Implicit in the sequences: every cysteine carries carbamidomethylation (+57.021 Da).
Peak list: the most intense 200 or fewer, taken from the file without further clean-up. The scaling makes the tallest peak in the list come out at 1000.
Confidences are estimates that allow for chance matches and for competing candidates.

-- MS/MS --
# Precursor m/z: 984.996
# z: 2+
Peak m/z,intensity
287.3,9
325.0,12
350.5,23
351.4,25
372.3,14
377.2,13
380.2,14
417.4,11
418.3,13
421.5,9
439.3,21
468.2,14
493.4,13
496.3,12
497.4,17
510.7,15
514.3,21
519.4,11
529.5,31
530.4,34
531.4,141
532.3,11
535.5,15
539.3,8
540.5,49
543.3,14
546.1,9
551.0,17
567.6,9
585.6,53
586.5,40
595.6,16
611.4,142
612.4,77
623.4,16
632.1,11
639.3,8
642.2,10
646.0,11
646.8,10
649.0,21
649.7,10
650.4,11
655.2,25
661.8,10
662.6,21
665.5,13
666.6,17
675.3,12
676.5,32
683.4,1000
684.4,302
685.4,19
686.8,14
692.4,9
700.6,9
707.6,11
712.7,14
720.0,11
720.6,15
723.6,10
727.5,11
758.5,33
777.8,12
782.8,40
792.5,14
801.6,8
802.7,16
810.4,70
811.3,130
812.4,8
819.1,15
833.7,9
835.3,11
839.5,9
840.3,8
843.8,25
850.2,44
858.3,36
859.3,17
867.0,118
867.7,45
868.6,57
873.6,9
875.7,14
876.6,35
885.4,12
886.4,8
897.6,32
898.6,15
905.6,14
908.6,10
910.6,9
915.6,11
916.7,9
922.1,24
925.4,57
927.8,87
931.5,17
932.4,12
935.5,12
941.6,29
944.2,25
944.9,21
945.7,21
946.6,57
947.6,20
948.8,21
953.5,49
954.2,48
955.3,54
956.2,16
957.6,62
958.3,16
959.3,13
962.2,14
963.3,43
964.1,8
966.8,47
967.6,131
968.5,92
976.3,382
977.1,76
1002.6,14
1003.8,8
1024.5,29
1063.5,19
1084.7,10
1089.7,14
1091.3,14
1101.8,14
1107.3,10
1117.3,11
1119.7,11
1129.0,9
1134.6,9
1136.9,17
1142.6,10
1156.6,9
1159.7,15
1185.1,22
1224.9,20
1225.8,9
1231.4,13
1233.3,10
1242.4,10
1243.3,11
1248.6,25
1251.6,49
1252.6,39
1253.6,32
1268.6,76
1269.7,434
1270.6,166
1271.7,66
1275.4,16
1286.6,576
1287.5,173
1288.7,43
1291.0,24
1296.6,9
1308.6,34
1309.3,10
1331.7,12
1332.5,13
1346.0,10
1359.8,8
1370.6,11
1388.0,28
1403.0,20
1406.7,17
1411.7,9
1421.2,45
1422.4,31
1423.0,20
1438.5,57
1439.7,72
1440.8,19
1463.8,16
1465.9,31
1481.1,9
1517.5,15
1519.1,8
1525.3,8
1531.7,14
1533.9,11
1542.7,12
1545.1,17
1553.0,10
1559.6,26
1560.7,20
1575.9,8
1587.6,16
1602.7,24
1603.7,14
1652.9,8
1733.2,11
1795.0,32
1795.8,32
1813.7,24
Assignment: VHLPVDQGGVLATENQNR with a sodium ion in place of a proton (+21.982 Da); the site is not settled, 90%
Protein: chitin deacetylase (M408DRAFT_16846, A0A0C3B5V2) | Position in protein: 249-266 | Organism: Serendipita vermifera | Precursor neutral mass: 1967.977 Da
What each peak is: y(4) at 531.4, y(4) isotope at 532.3, b(6) at 683.4, b(6) isotope at 684.4, y(15)²⁺ at 810.4, b(7) at 811.3, b(7) isotope at 812.4, y(16)²⁺ at 867.0, b(9) at 925.4, prec-H2O²⁺ at 976.3, b(10) at 1024.5, y(12)-H2O at 1268.6, y(12)-NH3 at 1269.7, y(12)-NH3 isotope at 1270.6, y(12) at 1286.6, y(12) isotope at 1287.5, y(15)-NH3 at 1602.7, y(15)-NH3 isotope at 1603.7, b(17) at 1795.0

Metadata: Sample source (organism): Serendipita vermifera MAFF 305830. Fungal material lysed in SDS buffer, proteins TCA-precipitated, denatured, reduced and trypsin-digested; peptides analysed by two-dimensional LC-MS/MS on an LTQ Orbitrap. Conditions of this sample: method: 2D LC-MS/MS, LTQ Orbitrap. Protease for the digest: trypsin. Expect fragment mass errors of up to 0.5 m/z.